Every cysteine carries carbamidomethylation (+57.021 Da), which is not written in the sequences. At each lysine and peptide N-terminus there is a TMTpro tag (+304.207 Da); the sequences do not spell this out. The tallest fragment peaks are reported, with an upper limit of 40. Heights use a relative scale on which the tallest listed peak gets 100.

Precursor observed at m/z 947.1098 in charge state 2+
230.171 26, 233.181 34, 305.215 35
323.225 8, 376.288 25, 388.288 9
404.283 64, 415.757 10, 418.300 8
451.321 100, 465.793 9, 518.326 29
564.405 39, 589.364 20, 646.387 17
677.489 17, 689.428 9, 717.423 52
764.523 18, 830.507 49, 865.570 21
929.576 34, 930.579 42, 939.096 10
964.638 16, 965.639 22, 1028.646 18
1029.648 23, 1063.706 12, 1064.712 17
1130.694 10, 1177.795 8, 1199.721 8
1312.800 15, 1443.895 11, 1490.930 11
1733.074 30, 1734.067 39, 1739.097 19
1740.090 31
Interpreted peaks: 305.22 = whole tag | 376.29 = a1 | 404.28 = b1 | 451.32 = y1 | 518.33 = b2 | 564.41 = y2 | 589.36 = b3 | 646.39 = b4 | 677.49 = y3 | 689.43 = a5 | 717.42 = b5 | 764.52 = y4 | 830.51 = b6 | 865.57 = y5 | 929.58 = b7 | 964.64 = y6 | 1028.65 = b8 | 1029.65 = b8 13C | 1063.71 = y7 | 1064.71 = y7 13C
Top candidate: VNAGAIVVTSLIK, 99%
Cleavages seen: 12 of 12; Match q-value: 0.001; Species: Homo sapiens; Residues the ladder does not order: none

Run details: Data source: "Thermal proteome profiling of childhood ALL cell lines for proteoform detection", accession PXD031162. Species of origin: Homo sapiens. Sample details: material: cells; health: childhood B cell precursor acute lymphoblastic leukemia; extract: soluble protein after heat treatment; fraction: 56. For digestion, trypsin was used. Measured on Q Exactive HF (HCD).